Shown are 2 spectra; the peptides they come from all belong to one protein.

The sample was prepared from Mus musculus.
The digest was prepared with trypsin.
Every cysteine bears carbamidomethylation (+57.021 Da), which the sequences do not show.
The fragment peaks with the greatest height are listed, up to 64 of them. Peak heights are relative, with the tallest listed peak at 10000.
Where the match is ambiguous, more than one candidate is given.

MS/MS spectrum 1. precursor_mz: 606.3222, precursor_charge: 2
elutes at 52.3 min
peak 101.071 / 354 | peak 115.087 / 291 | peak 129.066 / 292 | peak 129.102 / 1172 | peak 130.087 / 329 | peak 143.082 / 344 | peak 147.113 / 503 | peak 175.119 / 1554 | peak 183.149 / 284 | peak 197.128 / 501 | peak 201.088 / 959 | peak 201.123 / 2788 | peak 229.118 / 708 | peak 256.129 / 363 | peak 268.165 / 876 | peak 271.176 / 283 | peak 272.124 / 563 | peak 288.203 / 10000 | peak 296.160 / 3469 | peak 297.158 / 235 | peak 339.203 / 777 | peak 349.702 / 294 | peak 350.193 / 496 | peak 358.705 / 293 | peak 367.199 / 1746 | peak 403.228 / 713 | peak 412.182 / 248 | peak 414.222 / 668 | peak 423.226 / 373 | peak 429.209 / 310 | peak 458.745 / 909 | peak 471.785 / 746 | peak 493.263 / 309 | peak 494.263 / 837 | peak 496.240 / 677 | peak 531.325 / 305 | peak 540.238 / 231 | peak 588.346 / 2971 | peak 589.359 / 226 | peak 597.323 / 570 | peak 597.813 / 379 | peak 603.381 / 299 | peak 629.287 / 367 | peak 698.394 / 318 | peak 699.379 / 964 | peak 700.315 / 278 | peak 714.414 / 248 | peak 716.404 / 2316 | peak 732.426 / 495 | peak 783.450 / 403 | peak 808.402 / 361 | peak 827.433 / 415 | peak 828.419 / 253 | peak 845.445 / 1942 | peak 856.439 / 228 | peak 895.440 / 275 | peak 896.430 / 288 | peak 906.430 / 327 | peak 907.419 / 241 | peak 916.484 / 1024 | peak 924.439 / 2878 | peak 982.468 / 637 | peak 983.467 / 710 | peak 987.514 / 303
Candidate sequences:
* [Gln->pyro-Glu]-QLAAEQGKDIR | 0.99
Matched peaks: Q immonium = 101.071, internal AA-CO = 115.087, internal AA = 143.082, y1 = 175.119, a2 = 197.128, internal AE = 201.088, internal DI-CO = 201.123, internal DI = 229.118, a3 = 268.165, y2-NH3 = 271.176, internal AAE = 272.124, y2 = 288.203, b3 = 296.160, a4 = 339.203, y6-H2O^2 = 349.702, y6-NH3^2 = 350.193, y6^2 = 358.705, b4 = 367.199, y3 = 403.228, y7-H2O^2 = 414.222, y7^2 = 423.226, internal QGKD = 429.209, y8^2 = 458.745, y9^2 = 494.263, b5 = 496.240, y4 = 531.325, y5 = 588.346, precursor-NH3^2 = 597.813, y6-H2O = 698.394, y6-NH3 = 699.379, y6 = 716.404, y7-H2O = 827.433, y7-NH3 = 828.419, y7 = 845.445, b9-H2O = 906.430, b9-NH3 = 907.419, y8 = 916.484, b9 = 924.439, y9 = 987.514

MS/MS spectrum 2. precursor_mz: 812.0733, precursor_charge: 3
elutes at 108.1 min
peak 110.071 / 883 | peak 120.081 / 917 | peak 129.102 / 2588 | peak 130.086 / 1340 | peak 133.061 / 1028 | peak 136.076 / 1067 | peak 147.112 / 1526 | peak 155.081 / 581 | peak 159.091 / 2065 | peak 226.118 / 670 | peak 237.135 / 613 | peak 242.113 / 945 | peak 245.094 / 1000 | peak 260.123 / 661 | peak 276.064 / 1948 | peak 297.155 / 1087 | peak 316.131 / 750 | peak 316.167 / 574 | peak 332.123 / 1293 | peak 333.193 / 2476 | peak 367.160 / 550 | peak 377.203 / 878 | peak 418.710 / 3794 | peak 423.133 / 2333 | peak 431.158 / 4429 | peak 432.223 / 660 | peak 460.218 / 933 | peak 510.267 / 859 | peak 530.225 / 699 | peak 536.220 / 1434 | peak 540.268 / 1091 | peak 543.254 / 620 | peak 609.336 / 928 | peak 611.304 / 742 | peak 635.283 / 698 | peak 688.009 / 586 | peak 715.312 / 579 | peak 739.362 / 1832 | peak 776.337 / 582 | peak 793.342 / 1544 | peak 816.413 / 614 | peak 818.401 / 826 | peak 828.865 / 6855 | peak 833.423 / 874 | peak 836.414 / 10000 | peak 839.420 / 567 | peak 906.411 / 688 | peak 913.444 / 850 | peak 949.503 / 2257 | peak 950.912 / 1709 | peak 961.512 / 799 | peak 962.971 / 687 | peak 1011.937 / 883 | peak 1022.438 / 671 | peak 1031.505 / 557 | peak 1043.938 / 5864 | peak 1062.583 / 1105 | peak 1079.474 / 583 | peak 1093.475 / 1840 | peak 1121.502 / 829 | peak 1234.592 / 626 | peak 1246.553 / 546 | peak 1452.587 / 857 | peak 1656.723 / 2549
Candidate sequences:
* TTGLHVTEYEDNLKQSWVWK | 0.99
Matched peaks: H immonium = 110.071, y1-H2O = 129.102, y1-NH3 = 130.086, Y immonium = 136.076, y1 = 147.112, W immonium = 159.091, b3-H2O = 242.113, b3 = 260.123, y2-NH3 = 316.167, y2 = 333.193, b5 = 510.267, b6 = 609.336, y6-NH3 = 816.413, y6 = 833.423, b8 = 839.420, y14^2 = 913.444, y7 = 961.512, y15^2 = 962.971, y16^2 = 1031.505, b11 = 1246.553
Another precursor seems to contribute: DCFIVYQGHHGDVGAPM[Oxidation]ADVILPGAAYTEK/4 at m/z 812.64, with b2 = 276.064, y3 = 377.203, b3 = 423.133, y4 = 540.268, y5 = 611.304, b5 = 635.283, y7 = 739.362, y8 = 836.414, y10 = 1062.583, b15 = 1656.723

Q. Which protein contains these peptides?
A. Electron transfer flavoprotein-ubiquinone oxidoreductase, mitochondrial (Etfdh, Q921G7).

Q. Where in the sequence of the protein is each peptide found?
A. QLAAEQGKDIR (88-98), TTGLHVTEYEDNLKQSWVWK (426-445).

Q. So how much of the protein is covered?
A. Sequence coverage is 5% (31 of 616 residues).